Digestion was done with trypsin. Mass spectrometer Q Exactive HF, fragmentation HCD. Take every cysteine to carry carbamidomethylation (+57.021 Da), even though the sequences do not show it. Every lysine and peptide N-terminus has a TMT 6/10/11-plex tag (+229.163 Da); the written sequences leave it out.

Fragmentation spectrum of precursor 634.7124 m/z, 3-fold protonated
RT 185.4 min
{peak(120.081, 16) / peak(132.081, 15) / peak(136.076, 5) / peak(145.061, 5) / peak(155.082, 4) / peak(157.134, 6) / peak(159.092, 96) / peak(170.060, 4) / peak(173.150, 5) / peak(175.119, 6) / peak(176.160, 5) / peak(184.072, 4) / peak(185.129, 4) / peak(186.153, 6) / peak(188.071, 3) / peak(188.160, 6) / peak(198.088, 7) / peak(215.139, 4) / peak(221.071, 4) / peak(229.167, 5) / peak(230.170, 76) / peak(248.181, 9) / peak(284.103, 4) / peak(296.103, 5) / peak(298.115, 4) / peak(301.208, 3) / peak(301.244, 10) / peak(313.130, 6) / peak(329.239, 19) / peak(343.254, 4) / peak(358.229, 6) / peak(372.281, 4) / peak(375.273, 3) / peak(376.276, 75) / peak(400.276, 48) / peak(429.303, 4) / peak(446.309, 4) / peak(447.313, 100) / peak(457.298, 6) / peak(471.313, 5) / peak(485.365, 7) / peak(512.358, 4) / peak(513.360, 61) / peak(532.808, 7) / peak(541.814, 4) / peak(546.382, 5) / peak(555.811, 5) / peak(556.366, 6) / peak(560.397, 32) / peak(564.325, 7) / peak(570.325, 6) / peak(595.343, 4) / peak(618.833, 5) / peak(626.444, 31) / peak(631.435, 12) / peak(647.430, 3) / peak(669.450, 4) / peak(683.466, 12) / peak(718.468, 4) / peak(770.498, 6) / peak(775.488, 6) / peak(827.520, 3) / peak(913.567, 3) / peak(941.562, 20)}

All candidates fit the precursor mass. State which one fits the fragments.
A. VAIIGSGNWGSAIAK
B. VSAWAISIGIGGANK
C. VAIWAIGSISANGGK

The answer is A. Compare the matched b and y ions: 14 for A, 2 for B and 4 for C.

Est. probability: 99%
Marked peaks:
y1 +K	376.276
y2 +A	447.313
y3 +I	560.397
y4 +A	631.435
y5 +S	718.468
y6 +G	775.488
b1 +V	329.239
b2 +A	400.276
b3 +I	513.360
b4 +I	626.444
b5 +G	683.466
b6 +S	770.498
b7 +G	827.520
b8 +N	941.562
y2-H2O	429.303
a1	301.244
a2	372.281
a3	485.365
a8	913.567
internal-GS	145.061
internal-AI-CO	157.134
internal-AI	185.129
immonium W	159.092
intact tag	230.170